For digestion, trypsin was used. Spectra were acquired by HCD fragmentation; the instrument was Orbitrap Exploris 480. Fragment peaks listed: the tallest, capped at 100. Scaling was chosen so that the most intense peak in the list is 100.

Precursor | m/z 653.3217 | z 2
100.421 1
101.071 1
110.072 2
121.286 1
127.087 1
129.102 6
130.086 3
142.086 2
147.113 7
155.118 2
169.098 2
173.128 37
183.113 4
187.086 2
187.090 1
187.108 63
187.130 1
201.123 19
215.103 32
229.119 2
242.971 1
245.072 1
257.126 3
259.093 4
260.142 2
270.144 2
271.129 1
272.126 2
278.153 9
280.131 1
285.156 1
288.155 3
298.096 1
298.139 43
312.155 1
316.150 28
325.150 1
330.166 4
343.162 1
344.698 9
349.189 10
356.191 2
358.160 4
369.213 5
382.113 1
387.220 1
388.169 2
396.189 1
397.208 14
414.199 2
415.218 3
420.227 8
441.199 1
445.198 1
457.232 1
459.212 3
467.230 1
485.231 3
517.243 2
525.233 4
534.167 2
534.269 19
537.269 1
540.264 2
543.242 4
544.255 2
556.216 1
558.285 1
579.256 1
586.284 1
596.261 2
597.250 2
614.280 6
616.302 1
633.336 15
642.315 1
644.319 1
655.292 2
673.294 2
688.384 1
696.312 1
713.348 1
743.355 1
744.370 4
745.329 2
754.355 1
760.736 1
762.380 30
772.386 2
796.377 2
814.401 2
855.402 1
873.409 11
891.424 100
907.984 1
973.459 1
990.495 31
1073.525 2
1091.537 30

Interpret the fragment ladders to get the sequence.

The precursor has m/z 653.3217 and charge 2+, which gives a neutral mass of 1304.629 Da.

The y ladder begins at 19.018 (water plus a proton) and is read from the C-terminus:
y1 147.113: +128.095 = K
y2 278.153: +131.040 = M
y3 349.189: +71.036 = A
y4 420.227: +71.038 = A
y5 534.269: +114.042 = N
y6 633.336: +99.067 = V
y7 762.380: +129.044 = E
y8 891.424: +129.044 = E
y9 990.495: +99.071 = V
y10 1091.537: +101.042 = T
Going from the last y ion to the whole peptide (MH+): 214.10 = a gap (could be D + V, in either order)

b ladder, starting at 1.007 for a proton, read from the N-terminus:
b2 215.103: +214.096 = a gap (could be D + V, in either order)
b3 316.150: +101.047 = T
b4 415.218: +99.068 = V
b5 544.255: +129.037 = E

Together the steps give [214.096 Da]TVEEVNAAMK, with each open stretch written as its mass.

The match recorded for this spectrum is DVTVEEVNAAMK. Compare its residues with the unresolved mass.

- DV: calculated 214.095, observed 214.096
The whole peptide comes to 1304.628 Da, against 1304.629 measured.

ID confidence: 99%
Peaks accounted for: 129.102 (y(1)-H2O); 130.086 (y(1)-NH3); 147.113 (y(1)); 173.128 (internal VT-CO); 183.113 (internal VT-H2O); 187.108 (a(2)); 201.123 (internal VT); 215.103 (b(2)); 229.119 (internal VE); 257.126 (internal NAA); 259.093 (internal EE); 260.142 (y(2)-H2O); 278.153 (y(2)); 285.156 (internal VNA); 288.155 (a(3)); 298.139 (b(3)-H2O); 312.155 (internal TVE-H2O); 316.150 (b(3)); 325.150 (internal EVN-H2O); 330.166 (internal TVE); 343.162 (internal EVN); 349.189 (y(3)); 356.191 (internal VNAA); 358.160 (internal VEE); 387.220 (a(4)); 397.208 (b(4)-H2O); 414.199 (internal EVNA); 415.218 (b(4)); 420.227 (y(4)); 457.232 (internal VEEV); 517.243 (y(5)-NH3); 534.269 (y(5)); 537.269 (y(10)-H2O++); 544.255 (b(5)); 633.336 (y(6)); 644.319 (precursor-H2O++); 655.292 (b(6)-H2O); 744.370 (y(7)-H2O); 754.355 (b(7)-H2O); 762.380 (y(7)); 873.409 (y(8)-H2O); 891.424 (y(8)); 973.459 (y(9)-NH3); 990.495 (y(9)); 1073.525 (y(10)-H2O); 1091.537 (y(10))